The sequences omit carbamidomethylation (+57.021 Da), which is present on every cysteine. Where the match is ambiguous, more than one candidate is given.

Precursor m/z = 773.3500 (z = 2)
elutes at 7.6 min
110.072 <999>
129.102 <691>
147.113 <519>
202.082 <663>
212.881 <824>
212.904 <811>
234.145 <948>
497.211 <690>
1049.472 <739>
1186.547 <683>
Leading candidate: NSSAHFEHEATTSK
Probability: 90%
Elemental formula: C64H96N20O25
Mass error: -0.1 ppm
Explained intensity: 69%
Cleavages seen: 5 of 13
Measured neutral mass: 1544.685 Da
Marked peaks:
110.072 <999> [immonium H]
129.102 <691> [y1-H2O]
147.113 <519> [y1]
202.082 <663> [b2]
212.881 <824> [?]
212.904 <811> [?]
234.145 <948> [y2]
497.211 <690> [b5]
1049.472 <739> [?]
1186.547 <683> [y10]

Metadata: Material from Hyphomicrobium sp. MC8b was analysed. Sample details: strain: MC8b; material: cells; medium: mineral minimal medium; time: exponential phase; genome: PRJEB40967. The digestion used trypsin. The instrument was Q Exactive HF.